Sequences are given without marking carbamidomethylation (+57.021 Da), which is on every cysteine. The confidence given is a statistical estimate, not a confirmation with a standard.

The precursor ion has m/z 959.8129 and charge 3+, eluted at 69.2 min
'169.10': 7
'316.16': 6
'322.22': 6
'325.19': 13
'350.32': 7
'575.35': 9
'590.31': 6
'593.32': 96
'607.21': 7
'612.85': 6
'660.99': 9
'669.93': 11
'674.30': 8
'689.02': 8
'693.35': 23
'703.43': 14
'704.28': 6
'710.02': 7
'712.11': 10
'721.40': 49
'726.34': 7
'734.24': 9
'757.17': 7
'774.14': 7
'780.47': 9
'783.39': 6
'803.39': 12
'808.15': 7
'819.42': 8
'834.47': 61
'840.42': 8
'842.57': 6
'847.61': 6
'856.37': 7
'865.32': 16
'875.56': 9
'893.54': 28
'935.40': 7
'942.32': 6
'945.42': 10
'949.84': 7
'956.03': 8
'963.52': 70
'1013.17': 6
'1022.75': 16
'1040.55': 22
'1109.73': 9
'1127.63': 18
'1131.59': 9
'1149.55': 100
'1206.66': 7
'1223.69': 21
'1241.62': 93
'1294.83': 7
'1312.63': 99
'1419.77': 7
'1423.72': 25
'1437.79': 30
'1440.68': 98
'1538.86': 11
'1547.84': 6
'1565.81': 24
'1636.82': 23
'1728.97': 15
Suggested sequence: KASYSGVSLFSNPVQYWEIQPSSFR, secure
Mods: none
Formula: C133H193N33O39
Theoretical neutral mass: 2876.4133 Da
Error: +1.2 ppm
Backbone bonds with an ion: 15 of 24
Assignments:
* 322.22 = y2
* 575.35 = y5-18 or y9^2+
* 593.32 = y5
* 660.99 = b13-18^2+
* 669.93 = b13^2+
* 693.35 = b7
* 703.43 = y6-18
* 704.28 = y6-18 iso1
* 721.40 = y6
* 780.47 = b8
* 783.39 = b15^2+
* 834.47 = y7
* 865.32 = b16^2+
* 875.56 = b9-18
* 893.54 = b9
* 945.42 = y8-18
* 963.52 = y8
* 1022.75 = b18^2+
* 1040.55 = b10
* 1127.63 = b11
* 1131.59 = y9-18
* 1149.55 = y9
* 1223.69 = b12-18
* 1241.62 = b12
* 1312.63 = y10
* 1419.77 = b14-18
* 1423.72 = y11-17
* 1437.79 = b14
* 1440.68 = y11
* 1547.84 = b15-18
* 1565.81 = b15
* 1636.82 = y13
* 1728.97 = b16

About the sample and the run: This sample is of Pogona vitticeps origin. Proteins were subjected to digestion with trypsin. Mass spectrometer: Orbitrap Fusion Lumos. Fragment masses are of low resolution, good to about 0.5 m/z.